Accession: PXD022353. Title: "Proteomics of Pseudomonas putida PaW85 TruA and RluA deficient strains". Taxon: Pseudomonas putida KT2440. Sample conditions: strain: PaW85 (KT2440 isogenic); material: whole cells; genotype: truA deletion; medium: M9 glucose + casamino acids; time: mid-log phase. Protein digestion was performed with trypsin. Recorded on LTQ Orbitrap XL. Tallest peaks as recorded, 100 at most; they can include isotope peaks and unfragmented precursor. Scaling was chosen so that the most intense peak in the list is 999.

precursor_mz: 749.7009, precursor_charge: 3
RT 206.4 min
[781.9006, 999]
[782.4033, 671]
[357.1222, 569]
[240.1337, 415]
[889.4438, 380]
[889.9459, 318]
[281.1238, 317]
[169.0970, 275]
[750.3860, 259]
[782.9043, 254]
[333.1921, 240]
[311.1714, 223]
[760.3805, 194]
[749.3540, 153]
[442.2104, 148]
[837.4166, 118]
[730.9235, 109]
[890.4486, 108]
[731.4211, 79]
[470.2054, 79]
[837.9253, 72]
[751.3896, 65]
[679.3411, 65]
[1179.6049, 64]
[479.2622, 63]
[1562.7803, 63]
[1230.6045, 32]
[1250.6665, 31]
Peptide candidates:
#1 [-17.0265]-QNMISQPSQASEVIFRDWK (90%)
PTMs: cyclisation to pyroglutamate on the N-terminus
Monoisotopic mass: 2246.0790 Da
Bonds covered: 5 of 18
Taxon: Pseudomonas putida
Measured neutral mass: 2246.081 Da
Order not shown by the fragments: Q1-M3, S5-Q6, P7-A10, S11-D17, W18-K19
Peak assignments:
333.1921: y2
357.1222: b3
442.2104: a4
470.2054: b4
781.9006: y13 2+
782.4033: y13 2+ 13C
782.9043: y13 2+ 13C2
837.4166: y14-NH3 2+
837.9253: y14-NH3 2+ 13C
889.4438: y15 2+
889.9459: y15 2+ 13C
890.4486: y15 2+ 13C2
1179.6049: y9
1562.7803: y13